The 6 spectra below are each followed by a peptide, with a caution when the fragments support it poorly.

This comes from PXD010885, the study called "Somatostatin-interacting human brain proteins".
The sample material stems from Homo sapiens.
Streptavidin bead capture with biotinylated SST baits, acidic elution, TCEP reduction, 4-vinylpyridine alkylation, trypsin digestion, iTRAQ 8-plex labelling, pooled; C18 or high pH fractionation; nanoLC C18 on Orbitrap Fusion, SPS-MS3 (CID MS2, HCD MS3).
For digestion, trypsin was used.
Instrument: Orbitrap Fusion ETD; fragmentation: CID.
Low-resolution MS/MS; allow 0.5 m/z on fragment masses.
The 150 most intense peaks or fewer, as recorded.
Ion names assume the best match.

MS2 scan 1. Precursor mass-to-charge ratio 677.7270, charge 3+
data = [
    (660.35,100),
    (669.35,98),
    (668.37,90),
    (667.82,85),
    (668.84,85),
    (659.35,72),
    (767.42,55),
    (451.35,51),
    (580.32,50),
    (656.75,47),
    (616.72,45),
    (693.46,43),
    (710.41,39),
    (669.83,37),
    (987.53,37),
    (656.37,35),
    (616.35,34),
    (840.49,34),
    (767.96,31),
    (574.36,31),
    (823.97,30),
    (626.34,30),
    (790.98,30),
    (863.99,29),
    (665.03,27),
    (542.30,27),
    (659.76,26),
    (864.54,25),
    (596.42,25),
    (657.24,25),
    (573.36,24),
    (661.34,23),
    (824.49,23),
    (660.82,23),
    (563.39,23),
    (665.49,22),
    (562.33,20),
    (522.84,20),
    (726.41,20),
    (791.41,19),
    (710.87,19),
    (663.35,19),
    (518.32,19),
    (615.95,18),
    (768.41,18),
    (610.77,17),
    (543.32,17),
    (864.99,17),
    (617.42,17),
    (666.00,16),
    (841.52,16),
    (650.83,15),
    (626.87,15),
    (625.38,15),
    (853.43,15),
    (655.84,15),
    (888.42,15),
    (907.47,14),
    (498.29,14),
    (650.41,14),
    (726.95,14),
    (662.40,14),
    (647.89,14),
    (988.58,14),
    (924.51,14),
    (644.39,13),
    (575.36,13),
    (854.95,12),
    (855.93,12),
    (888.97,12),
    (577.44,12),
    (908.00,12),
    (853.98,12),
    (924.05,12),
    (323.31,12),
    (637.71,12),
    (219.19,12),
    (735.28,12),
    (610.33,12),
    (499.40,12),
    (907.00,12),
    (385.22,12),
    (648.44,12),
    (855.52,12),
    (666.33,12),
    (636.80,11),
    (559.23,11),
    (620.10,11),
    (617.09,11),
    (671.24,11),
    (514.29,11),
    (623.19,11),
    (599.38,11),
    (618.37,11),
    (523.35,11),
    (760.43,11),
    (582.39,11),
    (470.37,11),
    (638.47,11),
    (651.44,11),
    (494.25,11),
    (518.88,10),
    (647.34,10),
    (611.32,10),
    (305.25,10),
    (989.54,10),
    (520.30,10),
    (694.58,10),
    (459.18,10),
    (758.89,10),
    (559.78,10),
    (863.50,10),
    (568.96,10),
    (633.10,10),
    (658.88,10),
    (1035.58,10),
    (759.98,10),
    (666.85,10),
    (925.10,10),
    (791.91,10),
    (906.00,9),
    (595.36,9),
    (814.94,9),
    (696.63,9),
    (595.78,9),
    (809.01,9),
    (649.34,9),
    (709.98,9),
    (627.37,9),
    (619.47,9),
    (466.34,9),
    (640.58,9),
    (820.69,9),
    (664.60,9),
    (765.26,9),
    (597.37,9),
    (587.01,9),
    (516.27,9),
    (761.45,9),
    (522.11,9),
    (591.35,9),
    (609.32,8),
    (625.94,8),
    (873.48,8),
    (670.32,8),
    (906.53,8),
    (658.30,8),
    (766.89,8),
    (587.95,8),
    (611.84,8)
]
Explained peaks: y1 +K[iTRAQ8plex] 451.35 | y2 +E 580.32 | y3 +L 693.46 | y4 +M[Oxidation] 840.49 | y5 +F 987.53 | y6^2 +K[iTRAQ8plex] 710.41 | y7^2 +N 767.42 | y8^2 +L 823.97 | y10^2 +AE 924.05 | y10^3 616.72 | b4 385.22 | b5 +L 498.29 | b7^2 +NK[iTRAQ8plex] 522.84 | b8^2 +F 596.42 | b10^2 +M[Oxidation]L 726.41 | b11^2 +E 790.98 | y3 M+1 694.58 | y4 M+1 841.52 | y5 M+1 988.58
Assignment: LAAELNK[iTRAQ8plex]FM[Oxidation]LEK[iTRAQ8plex] [very high]
Mass error: -5.1 ppm | Bond coverage: 9 of 11 | Protein's organism: Homo sapiens | Residues whose order the peaks leave open: L1-A2, A3-E4

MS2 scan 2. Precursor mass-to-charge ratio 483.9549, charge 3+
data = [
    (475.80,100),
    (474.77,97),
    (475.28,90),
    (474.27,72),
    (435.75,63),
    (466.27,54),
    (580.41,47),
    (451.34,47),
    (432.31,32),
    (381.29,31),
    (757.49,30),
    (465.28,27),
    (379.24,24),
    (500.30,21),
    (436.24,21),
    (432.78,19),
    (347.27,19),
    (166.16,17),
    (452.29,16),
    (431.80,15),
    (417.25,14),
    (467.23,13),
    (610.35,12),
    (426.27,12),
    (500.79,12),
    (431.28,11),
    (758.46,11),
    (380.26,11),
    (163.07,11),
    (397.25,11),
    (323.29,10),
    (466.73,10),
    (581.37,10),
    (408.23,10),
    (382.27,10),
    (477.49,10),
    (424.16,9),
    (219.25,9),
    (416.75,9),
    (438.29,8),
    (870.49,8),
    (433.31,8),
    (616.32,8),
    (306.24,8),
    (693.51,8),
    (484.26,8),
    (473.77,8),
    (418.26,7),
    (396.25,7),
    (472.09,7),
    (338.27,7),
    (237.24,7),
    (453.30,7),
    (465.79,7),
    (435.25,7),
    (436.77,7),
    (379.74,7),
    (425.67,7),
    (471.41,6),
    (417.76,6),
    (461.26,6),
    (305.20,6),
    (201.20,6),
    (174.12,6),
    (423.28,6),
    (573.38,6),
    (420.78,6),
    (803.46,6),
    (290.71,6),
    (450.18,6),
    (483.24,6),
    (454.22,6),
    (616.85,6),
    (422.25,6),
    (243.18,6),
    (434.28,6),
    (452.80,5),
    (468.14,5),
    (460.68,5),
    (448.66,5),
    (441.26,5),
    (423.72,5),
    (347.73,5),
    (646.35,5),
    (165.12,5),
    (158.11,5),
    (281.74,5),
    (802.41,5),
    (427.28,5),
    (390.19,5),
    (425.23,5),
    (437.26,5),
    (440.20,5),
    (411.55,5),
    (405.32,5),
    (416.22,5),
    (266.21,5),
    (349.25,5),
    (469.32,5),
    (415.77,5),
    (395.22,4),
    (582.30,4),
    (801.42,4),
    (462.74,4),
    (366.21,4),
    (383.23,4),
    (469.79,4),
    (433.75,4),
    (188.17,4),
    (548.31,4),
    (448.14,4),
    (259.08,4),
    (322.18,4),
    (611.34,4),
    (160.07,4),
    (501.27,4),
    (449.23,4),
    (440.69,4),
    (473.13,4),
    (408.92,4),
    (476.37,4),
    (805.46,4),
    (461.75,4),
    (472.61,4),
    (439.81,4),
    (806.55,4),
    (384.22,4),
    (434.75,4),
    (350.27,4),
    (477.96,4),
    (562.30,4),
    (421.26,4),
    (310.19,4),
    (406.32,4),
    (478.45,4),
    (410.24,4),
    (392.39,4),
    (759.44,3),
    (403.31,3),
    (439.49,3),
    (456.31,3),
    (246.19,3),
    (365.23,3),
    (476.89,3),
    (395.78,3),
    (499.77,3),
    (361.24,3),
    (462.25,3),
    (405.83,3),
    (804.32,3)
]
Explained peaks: y1 +K[iTRAQ8plex] 451.34 | y2 +E 580.41 | y3 +L 693.51 | y3^2 347.27 | b3 +[iTRAQ8plex]-FSA 610.35 | b4 +F 757.49 | b4^2 379.24 | b5 +L 870.49 | b5^2 435.75 | y2 M+1 581.37 | b3 M+1 611.34 | b4 M+1 758.46
Assignment: [iTRAQ8plex]-FSAFLEK[iTRAQ8plex] [moderate]

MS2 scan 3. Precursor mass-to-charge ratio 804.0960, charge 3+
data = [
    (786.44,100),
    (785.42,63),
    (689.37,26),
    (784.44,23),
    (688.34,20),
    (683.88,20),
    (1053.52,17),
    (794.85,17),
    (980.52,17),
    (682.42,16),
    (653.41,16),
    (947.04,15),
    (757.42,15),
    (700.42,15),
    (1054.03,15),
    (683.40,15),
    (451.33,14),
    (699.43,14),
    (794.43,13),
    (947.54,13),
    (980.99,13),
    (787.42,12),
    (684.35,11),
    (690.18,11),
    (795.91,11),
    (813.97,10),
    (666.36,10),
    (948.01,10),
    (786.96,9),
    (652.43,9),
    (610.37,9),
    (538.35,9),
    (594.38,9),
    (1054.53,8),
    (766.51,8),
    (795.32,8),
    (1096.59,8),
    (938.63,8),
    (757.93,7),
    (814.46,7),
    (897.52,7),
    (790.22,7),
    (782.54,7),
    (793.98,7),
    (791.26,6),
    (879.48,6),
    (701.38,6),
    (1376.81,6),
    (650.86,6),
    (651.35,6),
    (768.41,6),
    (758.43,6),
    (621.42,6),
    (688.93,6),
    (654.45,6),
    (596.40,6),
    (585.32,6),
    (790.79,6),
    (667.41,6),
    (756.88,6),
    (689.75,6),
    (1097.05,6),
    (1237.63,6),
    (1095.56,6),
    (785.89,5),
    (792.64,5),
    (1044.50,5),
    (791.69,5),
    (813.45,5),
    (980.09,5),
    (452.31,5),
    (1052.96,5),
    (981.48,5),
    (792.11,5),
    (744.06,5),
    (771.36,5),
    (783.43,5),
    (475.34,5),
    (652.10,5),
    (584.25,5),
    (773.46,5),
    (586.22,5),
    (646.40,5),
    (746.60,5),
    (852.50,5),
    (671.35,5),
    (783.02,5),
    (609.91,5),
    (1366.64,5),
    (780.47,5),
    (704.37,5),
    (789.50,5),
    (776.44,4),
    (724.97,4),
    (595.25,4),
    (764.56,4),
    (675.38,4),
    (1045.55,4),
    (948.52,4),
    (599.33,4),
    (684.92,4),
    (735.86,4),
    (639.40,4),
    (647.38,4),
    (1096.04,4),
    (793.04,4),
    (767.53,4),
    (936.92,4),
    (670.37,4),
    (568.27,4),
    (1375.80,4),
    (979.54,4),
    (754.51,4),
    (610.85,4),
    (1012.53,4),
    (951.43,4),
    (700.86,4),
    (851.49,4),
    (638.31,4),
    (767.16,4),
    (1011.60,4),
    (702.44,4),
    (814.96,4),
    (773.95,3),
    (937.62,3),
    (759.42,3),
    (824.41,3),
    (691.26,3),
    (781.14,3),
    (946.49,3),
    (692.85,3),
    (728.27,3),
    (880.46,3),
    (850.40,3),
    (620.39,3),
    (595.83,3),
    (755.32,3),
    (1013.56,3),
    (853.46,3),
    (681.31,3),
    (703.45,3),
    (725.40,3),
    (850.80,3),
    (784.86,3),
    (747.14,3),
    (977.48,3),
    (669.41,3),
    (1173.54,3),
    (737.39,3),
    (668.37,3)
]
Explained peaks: y1 +K[iTRAQ8plex] 451.33 | y2 +S 538.35 | y3 +D 653.41 | y4 +M 784.44 | y5 +I 897.52 | y6 +F 1044.50 | y7 +E 1173.54 | b2 +[iTRAQ8plex]-AV 475.34 | b5 +N[Deamidated]YV 852.50 | b10 1237.63 | b11^2 +E 683.88 | b12^2 +F 757.42 | b13^2 +I 813.97 | b16^2 +MDS 980.99 | y4-H2O 766.51 | b10-H2O^2 610.37 | y1 M+1 452.31 | y3 M+1 654.45 | b5 M+1 853.46 | y6 M+1 1045.55
Assignment: [iTRAQ8plex]-AVN[Deamidated]YVGAGTVEFIMDSK[iTRAQ8plex] [high]
Mass error: -2.1 ppm | Bond coverage: 9 of 16 | Protein's organism: Homo sapiens | Residues whose order the peaks leave open: A1-V2, N3-V5, G6-V10

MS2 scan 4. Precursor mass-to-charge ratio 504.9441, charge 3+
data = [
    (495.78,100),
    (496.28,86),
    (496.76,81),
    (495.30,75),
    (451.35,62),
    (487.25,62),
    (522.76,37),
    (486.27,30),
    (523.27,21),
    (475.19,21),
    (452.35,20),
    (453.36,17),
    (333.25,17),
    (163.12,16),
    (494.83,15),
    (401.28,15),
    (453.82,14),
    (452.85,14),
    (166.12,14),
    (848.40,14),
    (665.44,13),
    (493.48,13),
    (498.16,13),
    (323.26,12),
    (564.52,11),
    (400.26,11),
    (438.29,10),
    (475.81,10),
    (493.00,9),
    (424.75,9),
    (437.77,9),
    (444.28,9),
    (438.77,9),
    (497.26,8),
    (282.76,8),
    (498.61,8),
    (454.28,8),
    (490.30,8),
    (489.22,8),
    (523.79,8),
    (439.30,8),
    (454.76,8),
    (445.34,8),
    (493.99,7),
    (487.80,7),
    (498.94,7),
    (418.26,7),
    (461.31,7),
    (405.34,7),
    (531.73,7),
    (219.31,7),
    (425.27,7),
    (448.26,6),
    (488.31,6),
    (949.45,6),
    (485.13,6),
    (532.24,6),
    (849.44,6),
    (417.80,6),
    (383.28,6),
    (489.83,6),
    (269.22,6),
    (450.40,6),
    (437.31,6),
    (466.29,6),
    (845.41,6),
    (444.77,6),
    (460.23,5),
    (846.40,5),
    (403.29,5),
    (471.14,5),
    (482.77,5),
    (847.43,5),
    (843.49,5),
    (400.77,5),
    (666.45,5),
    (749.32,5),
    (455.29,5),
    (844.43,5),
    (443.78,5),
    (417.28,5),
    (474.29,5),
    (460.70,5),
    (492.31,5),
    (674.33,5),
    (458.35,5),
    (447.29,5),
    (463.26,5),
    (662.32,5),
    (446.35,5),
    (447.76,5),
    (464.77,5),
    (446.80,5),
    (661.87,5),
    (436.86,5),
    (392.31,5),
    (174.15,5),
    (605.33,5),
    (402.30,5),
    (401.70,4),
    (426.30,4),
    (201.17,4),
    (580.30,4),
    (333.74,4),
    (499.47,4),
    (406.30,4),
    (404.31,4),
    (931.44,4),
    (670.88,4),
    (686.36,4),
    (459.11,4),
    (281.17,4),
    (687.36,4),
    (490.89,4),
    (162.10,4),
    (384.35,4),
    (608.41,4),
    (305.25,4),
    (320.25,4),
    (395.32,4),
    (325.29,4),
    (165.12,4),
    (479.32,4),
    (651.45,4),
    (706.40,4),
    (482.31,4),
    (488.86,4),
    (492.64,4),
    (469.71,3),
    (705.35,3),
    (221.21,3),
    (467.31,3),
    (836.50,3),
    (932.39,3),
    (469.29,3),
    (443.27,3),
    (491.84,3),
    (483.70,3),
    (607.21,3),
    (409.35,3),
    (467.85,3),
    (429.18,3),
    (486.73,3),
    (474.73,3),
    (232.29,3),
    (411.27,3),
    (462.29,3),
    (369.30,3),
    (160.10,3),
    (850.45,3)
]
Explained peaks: y1 +K[iTRAQ8plex] 451.35 | y2 +L 564.52 | y2^2 282.76 | y3 +T 665.44 | y3^2 333.25 | b5 487.25 | b7 +DF 749.32 | b8 +V 848.40 | b8^2 424.75 | b9 +T 949.45 | b9^2 475.19 | b10-H2O^2 522.76 | y1 M+1 452.35 | y3 M+1 666.45 | b8 M+1 849.44
Assignment: TAAENDFVTLK[iTRAQ8plex] [low]

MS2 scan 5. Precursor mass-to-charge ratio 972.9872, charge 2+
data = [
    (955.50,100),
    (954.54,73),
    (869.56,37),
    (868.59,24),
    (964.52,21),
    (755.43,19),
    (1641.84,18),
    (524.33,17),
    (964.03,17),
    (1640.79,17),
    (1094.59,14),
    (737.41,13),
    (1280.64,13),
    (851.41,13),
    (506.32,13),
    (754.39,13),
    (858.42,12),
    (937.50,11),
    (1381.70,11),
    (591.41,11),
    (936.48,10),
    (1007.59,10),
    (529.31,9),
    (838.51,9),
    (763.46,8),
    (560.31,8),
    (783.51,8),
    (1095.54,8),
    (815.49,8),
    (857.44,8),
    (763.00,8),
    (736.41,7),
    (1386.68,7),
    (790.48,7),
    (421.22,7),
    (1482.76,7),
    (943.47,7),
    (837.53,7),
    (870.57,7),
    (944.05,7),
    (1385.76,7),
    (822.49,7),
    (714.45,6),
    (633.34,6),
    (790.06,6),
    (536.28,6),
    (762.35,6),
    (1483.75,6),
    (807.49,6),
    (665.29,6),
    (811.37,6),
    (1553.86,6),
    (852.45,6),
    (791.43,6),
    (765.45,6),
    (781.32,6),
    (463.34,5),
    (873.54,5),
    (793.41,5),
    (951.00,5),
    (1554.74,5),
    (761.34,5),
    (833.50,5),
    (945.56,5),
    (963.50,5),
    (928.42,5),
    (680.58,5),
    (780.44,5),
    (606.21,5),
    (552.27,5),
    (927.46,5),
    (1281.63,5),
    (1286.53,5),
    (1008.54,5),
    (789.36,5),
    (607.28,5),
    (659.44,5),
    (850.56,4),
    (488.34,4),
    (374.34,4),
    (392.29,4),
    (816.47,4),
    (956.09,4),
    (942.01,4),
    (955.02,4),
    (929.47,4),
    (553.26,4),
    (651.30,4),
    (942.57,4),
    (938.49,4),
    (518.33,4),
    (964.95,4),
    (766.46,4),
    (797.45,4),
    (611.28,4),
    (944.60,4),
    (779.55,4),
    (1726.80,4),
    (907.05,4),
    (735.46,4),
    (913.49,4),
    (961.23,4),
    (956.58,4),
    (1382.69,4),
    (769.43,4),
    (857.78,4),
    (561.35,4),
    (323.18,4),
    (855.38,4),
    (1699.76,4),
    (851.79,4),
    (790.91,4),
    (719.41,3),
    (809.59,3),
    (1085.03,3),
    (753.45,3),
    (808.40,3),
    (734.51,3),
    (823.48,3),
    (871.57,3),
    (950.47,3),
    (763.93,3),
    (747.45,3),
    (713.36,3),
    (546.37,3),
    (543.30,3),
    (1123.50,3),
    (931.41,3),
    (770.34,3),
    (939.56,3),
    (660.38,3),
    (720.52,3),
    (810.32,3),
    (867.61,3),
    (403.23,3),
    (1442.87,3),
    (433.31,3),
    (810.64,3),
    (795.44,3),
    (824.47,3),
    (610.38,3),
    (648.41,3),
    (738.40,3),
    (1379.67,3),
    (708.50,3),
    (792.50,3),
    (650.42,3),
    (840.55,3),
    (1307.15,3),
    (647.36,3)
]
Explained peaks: y6 560.31 | y7 +V 659.44 | y8 +Y 822.49 | y9 +Q 950.47 | y10 +G 1007.59 | y11 +S 1094.59 | y12 +W 1280.64 | y13 +T 1381.70 | b1 +[iTRAQ8plex]-S 392.29 | b2 +A 463.34 | b5 +TTW 851.41 | b10 1385.76 | y6-NH3 543.30 | b3-H2O 546.37 | b4-H2O 647.36 | b5-H2O 833.50 | a3 536.28 | precursor-H2O^2 964.03 | y6 M+1 561.35 | y10 M+1 1008.54 | y11 M+1 1095.54 | y12 M+1 1281.63 | y13 M+1 1382.69
Assignment: [iTRAQ8plex]-SATTWSGQYVGGAEAR [high]
Mass error: -2.3 ppm | Bond coverage: 10 of 15 | Protein's organism: Streptomyces avidinii | Residues whose order the peaks leave open: G11-R16

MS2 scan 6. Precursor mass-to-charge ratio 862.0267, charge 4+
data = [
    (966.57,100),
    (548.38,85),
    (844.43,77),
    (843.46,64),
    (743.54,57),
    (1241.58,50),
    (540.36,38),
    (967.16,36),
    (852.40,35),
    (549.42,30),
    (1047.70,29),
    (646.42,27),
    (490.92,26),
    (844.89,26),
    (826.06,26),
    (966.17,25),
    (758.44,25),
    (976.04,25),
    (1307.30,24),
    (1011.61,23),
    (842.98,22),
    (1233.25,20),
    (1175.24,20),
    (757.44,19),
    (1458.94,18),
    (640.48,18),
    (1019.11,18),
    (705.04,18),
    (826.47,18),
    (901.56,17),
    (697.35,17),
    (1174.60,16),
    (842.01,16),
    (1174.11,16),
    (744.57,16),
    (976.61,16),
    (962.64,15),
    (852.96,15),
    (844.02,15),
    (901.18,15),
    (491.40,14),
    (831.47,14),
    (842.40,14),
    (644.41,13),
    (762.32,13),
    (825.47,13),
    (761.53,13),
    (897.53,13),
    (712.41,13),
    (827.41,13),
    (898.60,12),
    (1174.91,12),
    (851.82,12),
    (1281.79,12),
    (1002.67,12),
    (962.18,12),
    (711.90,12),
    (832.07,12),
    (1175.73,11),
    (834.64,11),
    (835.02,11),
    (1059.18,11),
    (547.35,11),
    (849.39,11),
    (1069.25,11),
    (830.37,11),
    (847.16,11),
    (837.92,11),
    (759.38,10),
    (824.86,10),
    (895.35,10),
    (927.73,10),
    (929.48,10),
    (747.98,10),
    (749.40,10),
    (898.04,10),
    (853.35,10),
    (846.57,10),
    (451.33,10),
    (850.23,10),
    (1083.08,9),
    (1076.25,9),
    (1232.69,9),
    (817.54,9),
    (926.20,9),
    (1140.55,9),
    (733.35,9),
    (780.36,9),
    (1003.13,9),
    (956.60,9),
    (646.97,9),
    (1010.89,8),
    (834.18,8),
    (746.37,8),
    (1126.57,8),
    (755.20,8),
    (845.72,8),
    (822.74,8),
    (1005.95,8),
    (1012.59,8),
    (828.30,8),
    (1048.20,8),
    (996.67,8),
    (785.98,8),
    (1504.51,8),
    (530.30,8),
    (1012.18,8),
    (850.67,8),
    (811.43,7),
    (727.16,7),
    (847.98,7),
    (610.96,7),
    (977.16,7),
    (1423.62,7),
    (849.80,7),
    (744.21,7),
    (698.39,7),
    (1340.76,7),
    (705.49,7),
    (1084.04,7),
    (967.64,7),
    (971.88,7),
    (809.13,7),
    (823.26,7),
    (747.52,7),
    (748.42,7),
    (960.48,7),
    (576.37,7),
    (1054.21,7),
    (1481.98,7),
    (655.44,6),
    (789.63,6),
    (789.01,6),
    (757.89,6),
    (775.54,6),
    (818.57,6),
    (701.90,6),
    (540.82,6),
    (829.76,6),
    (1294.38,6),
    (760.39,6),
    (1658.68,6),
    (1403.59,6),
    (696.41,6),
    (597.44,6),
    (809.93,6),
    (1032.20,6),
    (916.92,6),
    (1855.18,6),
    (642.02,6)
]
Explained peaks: y1 +K[iTRAQ8plex] 451.33 | y2 +P 548.38 | y4^2 +VK[iTRAQ8plex] 540.36 | y12^2 976.04 | y13^2 +A 1011.61 | b4 743.54 | b15^2 897.53 | b16^2 +E 962.18 | b18^2 +IE 1083.08 | b19^2 +S 1126.57 | b21^2 +IV 1232.69 | y2-H2O 530.30 | y12-H2O^2 967.16 | b13-H2O^2 789.01 | y2 M+1 549.42
Assignment: [iTRAQ8plex]-VLLLPPDVSALATQAEIESIVK[iTRAQ8plex]PK[iTRAQ8plex] picked at isotope +1 [very high]
Bond coverage: 11 of 23 | Protein's organism: Homo sapiens | Residues whose order the peaks leave open: V1-L4, P5-L11, T13-A15, I17-E18